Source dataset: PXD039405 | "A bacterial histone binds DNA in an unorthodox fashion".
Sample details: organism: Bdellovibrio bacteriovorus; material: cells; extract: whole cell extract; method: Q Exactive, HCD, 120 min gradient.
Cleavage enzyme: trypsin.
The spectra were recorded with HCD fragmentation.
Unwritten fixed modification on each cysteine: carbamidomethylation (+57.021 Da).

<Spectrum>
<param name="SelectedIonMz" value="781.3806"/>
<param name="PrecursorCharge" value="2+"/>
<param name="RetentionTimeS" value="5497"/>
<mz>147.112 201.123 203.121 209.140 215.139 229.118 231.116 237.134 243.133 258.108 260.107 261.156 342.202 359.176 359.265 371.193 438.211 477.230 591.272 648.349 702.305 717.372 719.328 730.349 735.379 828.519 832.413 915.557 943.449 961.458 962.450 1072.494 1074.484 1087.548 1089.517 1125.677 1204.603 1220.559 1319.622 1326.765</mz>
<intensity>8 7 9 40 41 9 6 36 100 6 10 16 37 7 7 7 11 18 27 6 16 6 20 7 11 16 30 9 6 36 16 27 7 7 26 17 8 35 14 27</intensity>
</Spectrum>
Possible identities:
1) LEVMQELQNSENK, 99%
Modifications: none; Theoretical neutral mass: 1560.7454 Da; Precursor error: +0.8 ppm; Share of listed intensity explained: 70%; Backbone bonds with an ion: 10 of 12; Protein: HTH cro/C1-type domain-containing protein (Bd1885, Q6MLW8); Precursor neutral mass: 1560.747 Da
Explained peaks: 243.13 -> b(2) | 215.14 -> a(2) | 342.20 -> b(3) | 961.46 -> y(8) | 1220.56 -> y(10) | 832.41 -> y(7) | 591.27 -> y(5) | 1072.49 -> y(9)-NH3 | 1089.52 -> y(9) | 719.33 -> y(6) | 477.23 -> y(4) | 702.31 -> y(6)-NH3 | 261.16 -> y(2) | 1319.62 -> y(11) | 260.11 -> internal-MQ | 229.12 -> internal-EV | 203.12 -> internal-VM-CO | 147.11 -> y(1) | 359.18 -> internal-VMQ | 201.12 -> internal-EV-CO | 730.35 -> b(6) | 371.19 -> internal-QEL | 943.45 -> y(8)-H2O | 258.11 -> internal-QE | 231.12 -> internal-VM
Apparently also in the isolation window: HVSNPLSPVSSVLVK [z=2] - 237.13 -> b(2) | 359.27 -> y(3) | 438.21 -> b(4) | 648.35 -> b(6) | 735.38 -> b(7) | 828.52 -> y(8) | 1326.77 -> y(13)